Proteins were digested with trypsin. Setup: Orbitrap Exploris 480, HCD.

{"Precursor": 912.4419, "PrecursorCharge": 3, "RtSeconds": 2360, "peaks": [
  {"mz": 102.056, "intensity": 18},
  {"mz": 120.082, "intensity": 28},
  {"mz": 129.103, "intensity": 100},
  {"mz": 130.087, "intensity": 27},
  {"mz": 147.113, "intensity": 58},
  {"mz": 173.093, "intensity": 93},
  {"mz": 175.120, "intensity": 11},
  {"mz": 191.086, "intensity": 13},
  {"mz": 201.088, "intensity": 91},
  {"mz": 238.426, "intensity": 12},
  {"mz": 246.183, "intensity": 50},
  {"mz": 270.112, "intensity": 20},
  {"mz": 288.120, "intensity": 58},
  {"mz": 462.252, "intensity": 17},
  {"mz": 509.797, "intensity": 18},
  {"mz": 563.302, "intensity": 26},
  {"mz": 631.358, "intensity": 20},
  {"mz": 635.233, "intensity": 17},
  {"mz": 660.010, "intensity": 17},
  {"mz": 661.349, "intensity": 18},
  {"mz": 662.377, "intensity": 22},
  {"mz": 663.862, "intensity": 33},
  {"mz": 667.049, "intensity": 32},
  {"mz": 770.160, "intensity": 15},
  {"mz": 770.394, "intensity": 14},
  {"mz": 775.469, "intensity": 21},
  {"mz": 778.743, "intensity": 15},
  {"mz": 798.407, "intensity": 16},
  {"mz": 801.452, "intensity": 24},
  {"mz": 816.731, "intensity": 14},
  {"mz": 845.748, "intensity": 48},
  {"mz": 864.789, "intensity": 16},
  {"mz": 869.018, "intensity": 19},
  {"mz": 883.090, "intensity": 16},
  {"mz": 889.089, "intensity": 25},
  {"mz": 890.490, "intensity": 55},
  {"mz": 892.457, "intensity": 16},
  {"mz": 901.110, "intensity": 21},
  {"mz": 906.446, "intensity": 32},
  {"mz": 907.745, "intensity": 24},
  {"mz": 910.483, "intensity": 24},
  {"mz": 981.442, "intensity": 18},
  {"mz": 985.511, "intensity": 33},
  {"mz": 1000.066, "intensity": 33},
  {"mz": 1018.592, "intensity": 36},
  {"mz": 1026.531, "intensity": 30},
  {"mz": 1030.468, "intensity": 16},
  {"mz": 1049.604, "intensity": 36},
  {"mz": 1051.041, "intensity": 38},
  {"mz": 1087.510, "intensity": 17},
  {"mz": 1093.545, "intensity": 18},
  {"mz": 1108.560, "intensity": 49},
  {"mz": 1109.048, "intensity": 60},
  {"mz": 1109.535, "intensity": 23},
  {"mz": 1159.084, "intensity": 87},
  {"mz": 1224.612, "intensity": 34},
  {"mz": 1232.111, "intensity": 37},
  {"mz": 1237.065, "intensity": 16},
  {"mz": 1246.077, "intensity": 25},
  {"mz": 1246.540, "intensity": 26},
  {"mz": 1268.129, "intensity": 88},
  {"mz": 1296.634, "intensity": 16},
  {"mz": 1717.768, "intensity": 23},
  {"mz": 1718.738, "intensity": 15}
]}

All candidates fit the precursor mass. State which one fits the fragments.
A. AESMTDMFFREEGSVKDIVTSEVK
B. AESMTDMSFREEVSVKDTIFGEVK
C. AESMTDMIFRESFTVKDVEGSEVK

Option A, AESMTDMFFREEGSVKDIVTSEVK.

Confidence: firm, 99%
Explained peaks:
- 102.056: imm(E)
- 120.082: imm(F)
- 129.103: y1-H2O
- 130.087: y1-NH3
- 147.113: y1
- 173.093: a2
- 201.088: b2
- 246.183: y2
- 270.112: b3-H2O
- 288.120: b3
- 462.252: y4
- 509.797: y9²⁺
- 563.302: y5
- 631.358: y12²⁺
- 635.233: b6
- 662.377: y6
- 775.469: y7
- 845.748: y22³⁺
- 890.490: y8
- 906.446: p-H2O³⁺
- 985.511: y17²⁺
- 1018.592: y9
- 1051.041: y18²⁺
- 1108.560: y19²⁺
- 1159.084: y20²⁺
- 1224.612: y21²⁺
- 1237.065: b22-NH3²⁺
- 1268.129: y22²⁺